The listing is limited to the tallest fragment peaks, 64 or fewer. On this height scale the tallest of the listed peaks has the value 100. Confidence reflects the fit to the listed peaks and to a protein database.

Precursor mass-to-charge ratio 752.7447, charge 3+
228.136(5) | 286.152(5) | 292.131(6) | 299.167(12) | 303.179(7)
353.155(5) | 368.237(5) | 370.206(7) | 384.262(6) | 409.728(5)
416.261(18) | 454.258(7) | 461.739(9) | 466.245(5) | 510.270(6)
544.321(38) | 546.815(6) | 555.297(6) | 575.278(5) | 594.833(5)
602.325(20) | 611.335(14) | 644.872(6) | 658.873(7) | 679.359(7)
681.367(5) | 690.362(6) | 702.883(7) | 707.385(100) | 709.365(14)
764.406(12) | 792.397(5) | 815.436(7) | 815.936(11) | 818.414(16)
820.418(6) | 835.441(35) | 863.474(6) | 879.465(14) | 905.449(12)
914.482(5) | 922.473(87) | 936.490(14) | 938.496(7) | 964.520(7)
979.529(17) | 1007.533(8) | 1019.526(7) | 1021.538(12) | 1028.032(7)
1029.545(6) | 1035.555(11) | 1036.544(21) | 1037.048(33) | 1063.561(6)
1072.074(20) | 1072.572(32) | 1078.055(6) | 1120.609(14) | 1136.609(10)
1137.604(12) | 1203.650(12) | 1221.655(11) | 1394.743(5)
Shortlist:
* IANLSGAHVTGVTISQYQIQR | 99%
Theoretical neutral mass: 2255.2022 Da | Mass error: +4.4 ppm | Share of listed intensity explained: 82% | Cleavages seen: 17 of 20 | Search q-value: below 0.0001 | Measured neutral mass: 2255.212 Da
Fragment assignments:
mz,ion
228.136,internal-NL
286.152,y2-NH3
292.131,internal-QY
299.167,b3
303.179,y2
353.155,internal-SGAH
370.206,internal-QIQ
416.261,y3
461.739,y7 2+
544.321,y4
602.325,b13-H2O 2+
611.335,b13 2+
658.873,b14-H2O 2+
690.362,y5-NH3
702.883,b15-NH3 2+
707.385,y5
764.406,b8
815.436,y14 2+
815.936,y14 2+ 13C
818.414,y6-NH3
835.441,y6
863.474,b9
879.465,y16 2+
905.449,y7-NH3
914.482,y17-NH3 2+
922.473,y7
964.520,b10
979.529,y18 2+
1021.538,b11
1028.032,y19-NH3 2+
1035.555,y8
1036.544,y19 2+
1037.048,y19 2+ 13C
1063.561,y20-NH3 2+
1072.074,y20 2+
1072.572,y20 2+ 13C
1120.609,b12
1136.609,y9
1137.604,y9 13C
1203.650,b13-H2O
1221.655,b13

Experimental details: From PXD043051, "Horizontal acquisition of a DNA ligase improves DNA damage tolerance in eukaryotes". Organism(s): Adineta vaga. The sample: material: whole animal soluble protein extract. Protease used: trypsin. Instrument used: timsTOF Pro.